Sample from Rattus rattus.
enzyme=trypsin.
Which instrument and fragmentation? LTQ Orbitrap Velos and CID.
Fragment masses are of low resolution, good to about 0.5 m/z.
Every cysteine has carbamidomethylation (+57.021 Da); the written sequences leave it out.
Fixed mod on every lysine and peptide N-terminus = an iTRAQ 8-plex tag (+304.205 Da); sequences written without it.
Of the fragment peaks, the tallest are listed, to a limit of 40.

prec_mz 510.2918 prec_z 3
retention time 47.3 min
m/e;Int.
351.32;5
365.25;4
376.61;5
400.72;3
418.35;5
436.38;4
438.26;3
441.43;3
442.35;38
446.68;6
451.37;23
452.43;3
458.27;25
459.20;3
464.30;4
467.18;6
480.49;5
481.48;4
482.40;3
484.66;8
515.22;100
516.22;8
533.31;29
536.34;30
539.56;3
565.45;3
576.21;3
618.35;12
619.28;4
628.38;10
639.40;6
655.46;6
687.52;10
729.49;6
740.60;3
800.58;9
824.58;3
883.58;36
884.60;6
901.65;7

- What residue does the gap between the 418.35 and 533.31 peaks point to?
  Observed 114.96, residue mass 115.03, matched to aspartate (D).

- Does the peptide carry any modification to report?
  No, none to report.

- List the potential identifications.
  {"LDPGLTLGPGER": "99%"}

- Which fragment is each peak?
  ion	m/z
y4	458.27
y5 +G	515.22
y6 +L	628.38
y7 +T	729.49
y7^2	365.25
b1 +L	418.35
b2 +D	533.31
b4 +PG	687.52
b5 +L	800.58
b6 +T	901.65
b6^2	451.37
b8^2 +LG	536.34
b6-H2O	883.58
b6-H2O^2	442.35
y4 13C	459.20
y5 13C	516.22
b6-H2O 13C	884.60

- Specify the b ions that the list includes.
  b1, b2, b4, b5, b6 and b8.

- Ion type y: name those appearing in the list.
  y4, y5, y6 and y7.

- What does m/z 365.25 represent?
  The ion y7^2 gives the peak at m/z 365.25; it corresponds to the last 7 residues (TLGPGER), charge 2+.

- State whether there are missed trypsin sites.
  No missed cleavages.